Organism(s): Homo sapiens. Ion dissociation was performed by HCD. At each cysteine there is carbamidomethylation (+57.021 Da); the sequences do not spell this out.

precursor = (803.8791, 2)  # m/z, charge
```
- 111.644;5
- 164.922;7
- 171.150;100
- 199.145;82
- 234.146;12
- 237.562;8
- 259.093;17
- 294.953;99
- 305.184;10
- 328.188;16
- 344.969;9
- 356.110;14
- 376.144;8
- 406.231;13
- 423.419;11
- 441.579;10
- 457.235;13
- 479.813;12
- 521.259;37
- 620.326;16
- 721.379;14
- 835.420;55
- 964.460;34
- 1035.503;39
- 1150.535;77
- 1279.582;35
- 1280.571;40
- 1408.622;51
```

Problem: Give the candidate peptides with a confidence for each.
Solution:
- VVEEDAENTVDTASK 99%

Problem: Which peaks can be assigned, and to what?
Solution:
171.150 → a2
199.145 → b2
234.146 → y2
259.093 → int. EE
305.184 → y3
328.188 → b3
406.231 → y4
457.235 → b4
521.259 → y5
620.326 → y6
721.379 → y7
835.420 → y8
964.460 → y9
1035.503 → y10
1150.535 → y11
1279.582 → y12
1408.622 → y13